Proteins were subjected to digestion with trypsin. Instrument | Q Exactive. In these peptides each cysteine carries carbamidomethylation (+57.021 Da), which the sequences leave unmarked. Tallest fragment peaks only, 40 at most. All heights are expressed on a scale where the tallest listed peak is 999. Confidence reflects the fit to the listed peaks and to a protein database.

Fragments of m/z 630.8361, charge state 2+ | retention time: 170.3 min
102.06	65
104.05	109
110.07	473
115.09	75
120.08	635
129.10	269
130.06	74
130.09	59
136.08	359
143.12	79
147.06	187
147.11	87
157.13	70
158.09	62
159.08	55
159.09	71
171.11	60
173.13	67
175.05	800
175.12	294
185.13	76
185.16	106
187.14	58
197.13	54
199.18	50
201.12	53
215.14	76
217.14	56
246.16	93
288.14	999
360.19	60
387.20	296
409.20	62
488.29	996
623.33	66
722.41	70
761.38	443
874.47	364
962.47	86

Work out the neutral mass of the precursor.
M = (m/z − 1.00728) × 2 = 1259.658 Da.

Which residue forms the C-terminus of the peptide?
It is lysine (K).

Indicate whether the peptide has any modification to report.
Yes, specifically carbamylation on the N-terminus.

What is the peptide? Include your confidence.
[Carbamyl]-MLVIGSEPPFK 90%

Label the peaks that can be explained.
E immonium at 102.06, M immonium at 104.05, F immonium at 120.08, y1-H2O at 129.10, y1-NH3 at 130.09, int(IG-CO) at 143.12, a1 at 147.06, y1 at 147.11, int(IG) at 171.11, b1 at 175.05, b2 at 288.14, b3 at 387.20, y4 at 488.29, y7 at 761.38, y8 at 874.47

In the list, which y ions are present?
y1, y4, y7 and y8.

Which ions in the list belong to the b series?
b1, b2 and b3.

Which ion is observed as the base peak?
The signal at m/z 288.14 is annotated b2: the first 2 residues (ML), charge 1+.